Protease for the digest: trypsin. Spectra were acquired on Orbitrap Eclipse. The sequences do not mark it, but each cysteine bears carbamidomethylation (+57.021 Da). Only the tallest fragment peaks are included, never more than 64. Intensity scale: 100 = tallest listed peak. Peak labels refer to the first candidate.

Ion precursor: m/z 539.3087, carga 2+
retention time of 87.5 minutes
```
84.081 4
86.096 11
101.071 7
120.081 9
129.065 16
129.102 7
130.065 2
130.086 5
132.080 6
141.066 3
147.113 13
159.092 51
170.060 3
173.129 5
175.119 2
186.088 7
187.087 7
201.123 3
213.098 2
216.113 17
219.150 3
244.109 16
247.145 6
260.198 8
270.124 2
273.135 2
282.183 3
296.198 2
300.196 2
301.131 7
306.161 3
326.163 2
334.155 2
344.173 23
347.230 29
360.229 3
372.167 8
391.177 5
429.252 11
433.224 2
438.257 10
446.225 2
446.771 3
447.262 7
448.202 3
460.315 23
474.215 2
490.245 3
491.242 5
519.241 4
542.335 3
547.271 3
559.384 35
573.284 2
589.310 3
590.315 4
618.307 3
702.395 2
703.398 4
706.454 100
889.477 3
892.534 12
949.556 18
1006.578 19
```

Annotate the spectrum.
147.11 (y1); 260.20 (y2); 347.23 (y3); 460.32 (y4); 559.38 (y5); 706.45 (y6); 892.53 (y7); 446.77 (y7++); 949.56 (y8); 1006.58 (y9); 129.07 (b2); 186.09 (b3); 372.17 (b4); 519.24 (b5); 618.31 (b6); 129.10 (y1-H2O); 130.09 (y1-NH3); 438.26 (y7-NH3++); 101.07 (a2); 344.17 (a4); 491.24 (a5); 590.32 (a6); 173.13 (internal IS-CO); 201.12 (internal IS); 216.11 (internal GW-CO); 219.15 (internal FV-CO); 244.11 (internal GW); 247.15 (internal FV); 301.13 (internal GGW); 306.16 (internal WF-CO); 334.16 (internal WF); 360.23 (internal FVI); 391.18 (internal GWF); 433.22 (internal WFV); 447.26 (internal FVIS); 448.20 (internal GGWF); 490.25 (internal GWFV); 84.08 (K-NH3 immonium); 86.10 (L/I immonium); 120.08 (F immonium); 159.09 (W immonium)

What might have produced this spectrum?
- AGGWFVISIK 99%